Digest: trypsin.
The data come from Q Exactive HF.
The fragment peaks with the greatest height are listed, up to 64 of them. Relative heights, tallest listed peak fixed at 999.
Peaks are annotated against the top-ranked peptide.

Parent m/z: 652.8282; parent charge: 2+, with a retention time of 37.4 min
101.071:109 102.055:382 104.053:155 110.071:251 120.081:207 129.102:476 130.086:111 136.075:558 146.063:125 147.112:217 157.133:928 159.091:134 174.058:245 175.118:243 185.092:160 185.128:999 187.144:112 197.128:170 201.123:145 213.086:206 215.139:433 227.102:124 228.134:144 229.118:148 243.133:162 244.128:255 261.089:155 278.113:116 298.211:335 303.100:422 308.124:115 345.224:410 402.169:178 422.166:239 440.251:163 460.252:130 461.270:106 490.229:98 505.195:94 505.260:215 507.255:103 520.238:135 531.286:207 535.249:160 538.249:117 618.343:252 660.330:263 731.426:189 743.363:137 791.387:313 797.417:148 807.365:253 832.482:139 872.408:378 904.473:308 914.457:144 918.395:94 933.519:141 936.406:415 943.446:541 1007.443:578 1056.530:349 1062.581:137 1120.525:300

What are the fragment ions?
m/z 175.118: y(1)+ +R
m/z 345.224: y(3)+ +GL
m/z 460.252: y(4)+ +D
m/z 531.286: y(5)+ +A
m/z 660.330: y(6)+ +E
m/z 807.365: y(7)+ +M[+15.9949]
m/z 936.406: y(8)+ +E
m/z 1007.443: y(9)+ +A
m/z 1120.525: y(10)+ +I
m/z 185.128: b(2)+ +AI
m/z 298.211: b(3)+ +I
m/z 743.363: y(7)-CH4SO+
m/z 872.408: y(8)-CH4SO+
m/z 918.395: y(8)-H2O+
m/z 943.446: y(9)-CH4SO+
m/z 1056.530: y(10)-CH4SO+
m/z 157.133: a(2)+
m/z 102.055: immonium E
m/z 104.053: immonium M

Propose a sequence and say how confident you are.
AIIAEM[+15.9949]EADGLR
How sure: 0.99
Alternatives: nothing close
Further peaks fit a co-eluting peptide: ELETTIITQEK/2 at m/z 652.85, with y(1)+ 147.112, b(2)+ 243.133, y(4)+ 505.260, y(5)+ 618.343, y(6)+ 731.426, y(8)+ 933.519